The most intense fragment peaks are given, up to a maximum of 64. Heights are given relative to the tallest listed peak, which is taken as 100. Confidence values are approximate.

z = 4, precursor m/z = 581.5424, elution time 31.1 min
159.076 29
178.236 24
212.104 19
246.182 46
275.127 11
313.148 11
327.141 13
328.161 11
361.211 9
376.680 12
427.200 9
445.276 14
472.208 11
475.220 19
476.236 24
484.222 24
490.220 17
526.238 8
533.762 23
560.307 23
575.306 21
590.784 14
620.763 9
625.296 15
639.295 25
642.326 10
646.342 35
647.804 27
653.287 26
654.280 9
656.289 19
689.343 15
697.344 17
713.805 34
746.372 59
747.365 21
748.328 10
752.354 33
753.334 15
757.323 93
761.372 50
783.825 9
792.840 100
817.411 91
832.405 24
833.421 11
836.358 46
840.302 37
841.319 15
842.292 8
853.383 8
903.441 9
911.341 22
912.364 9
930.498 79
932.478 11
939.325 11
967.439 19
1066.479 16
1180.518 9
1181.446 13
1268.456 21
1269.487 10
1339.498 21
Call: HHNTYVTNVNNVLAGEN[Deamidated]GGALK
Reliability: 0.98
Mods: deamidation on N17
Share of listed intensity explained: 39%
Bonds covered: 15 of 21
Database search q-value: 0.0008
Observed mass: 2322.140 Da
Stretches of unproven order: N3-T4, G18-K22
Ions assigned:
445.276  y(5)
560.307  y(6)
689.343  y(7)
746.372  y(8)
817.411  y(9)
930.498  y(10)
275.127  b(2)
490.220  b(4)
653.287  b(5)
327.141  b(5) 2+
752.354  b(6)
376.680  b(6) 2+
427.200  b(7) 2+
967.439  b(8)
484.222  b(8) 2+
533.762  b(9) 2+
590.784  b(10) 2+
647.804  b(11) 2+
697.344  b(12) 2+
472.208  b(4)-H2O
475.220  b(8)-H2O 2+
639.295  b(11)-NH3 2+
328.161  int. NVN

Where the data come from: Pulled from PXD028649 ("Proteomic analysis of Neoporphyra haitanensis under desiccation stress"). Species: Pyropia haitanensis. Recorded for this sample: material: thalli; treatment: desiccation to 5% relative water content. Digestion of the proteins employed trypsin. Fragmentation was carried out by HCD, with Orbitrap Fusion Lumos as the instrument.